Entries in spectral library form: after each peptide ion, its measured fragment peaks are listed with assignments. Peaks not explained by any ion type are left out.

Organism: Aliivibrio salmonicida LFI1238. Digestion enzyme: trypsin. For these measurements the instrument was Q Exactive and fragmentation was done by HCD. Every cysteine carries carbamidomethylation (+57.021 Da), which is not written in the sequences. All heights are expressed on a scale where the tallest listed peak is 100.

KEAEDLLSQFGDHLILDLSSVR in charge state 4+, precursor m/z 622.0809
	173.128(15%) "int(LS-CO)"
	175.119(53%) "y1+"
	201.087(12%) "int(EA)"
	201.123(34%) "int(LS)"
	216.098(33%) "int(SQ)"
	229.118(18%) "int(DL)"
	240.134(17%) "b2-H2O+"
	258.145(13%) "b2+"
	310.115(15%) "int(GDH)"
	311.171(12%) "b3-H2O+"
	316.114(13%) "int(AED)"
	361.219(24%) "y3+"
	423.198(11%) "int(GDHL)"
	429.194(14%) "int(AEDL)"
	448.251(73%) "y4+"
	555.239(12%) "b5-H2O+"
	561.336(66%) "y5+"
	573.250(39%) "b5+"
	658.343(13%) "a6+"
	668.321(11%) "b6-H2O+"
	676.362(54%) "y6+"
	686.335(100%) "b6+"
	735.846(15%) "b13++"
	736.398(32%) "y13++"
	781.404(11%) "b7-H2O+"
	789.446(62%) "y7+"
	791.919(16%) "y14-NH3++"
	799.419(31%) "b7+"
	843.944(30%) "y15++"
	902.530(58%) "y8+"
	1015.615(25%) "y9+"
Match confidence: 0.98

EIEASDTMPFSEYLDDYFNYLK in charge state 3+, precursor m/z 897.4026
	215.139(100%) "a2+"
	225.123(40%) "b2-H2O+"
	243.133(34%) "b2+"
	260.197(53%) "y2+"
	314.150(52%) "int(PFS-H2O)"
	332.160(41%) "int(PFS)"
	354.165(49%) "b3-H2O+"
	423.259(43%) "y3+"
	425.178(33%) "int(YFN)"
	461.202(40%) "int(PFSE)"
	537.305(41%) "y4+"
	684.371(34%) "y5+"
	728.309(45%) "b7-H2O+"
	847.436(48%) "y6+"
	877.359(39%) "b8+"
	962.461(53%) "y7+"
	1077.488(99%) "y8+"
	1190.575(45%) "y9+"
	1191.575(47%) "y9+ iso1"
	1353.635(44%) "y10+"
Match confidence: 0.99

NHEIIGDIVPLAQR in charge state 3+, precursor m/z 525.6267
	110.072(13%) "imm. H"
	175.119(26%) "y1+"
	183.149(13%) "int(PL-CO)"
	185.165(38%) "int(IV-CO)"
	197.128(6%) "int(VP)"
	211.144(8%) "int(PL)"
	213.160(12%) "int(IV)"
	252.109(16%) "b2+"
	292.679(26%) "y5++"
	374.214(18%) "y3+"
	381.151(18%) "b3+"
	487.299(14%) "y4+"
	494.235(21%) "b4+"
	584.352(100%) "y5+"
	607.320(10%) "b5+"
	779.368(36%) "b7+"
	892.452(15%) "b8+"
Match confidence: 0.99

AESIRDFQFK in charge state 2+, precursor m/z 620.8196
	86.097(35%) "imm. L/I"
	101.071(19%) "imm. Q"
	101.108(5%) "imm. K"
	102.055(13%) "imm. E"
	120.081(100%) "imm. F"
	129.102(81%) "y1-H2O+"
	130.086(44%) "y1-NH3+"
	147.113(58%) "y1+"
	173.092(37%) "a2+"
	173.129(8%) "int(SI-CO)"
	201.087(28%) "b2+"
	201.123(6%) "int(SI)"
	276.134(5%) "int(FQ)"
	276.170(6%) "y2-H2O+"
	288.119(7%) "b3+"
	294.181(37%) "y2+"
	520.780(9%) "y8++"
	569.310(7%) "y4+"
	612.307(6%) "p-NH3++"
	672.331(15%) "b6+"
	819.399(11%) "b7+"
	919.461(7%) "a8+"
	947.458(32%) "b8+"
	1066.530(10%) "a9+"
	1094.527(8%) "b9+"
Match confidence: 0.99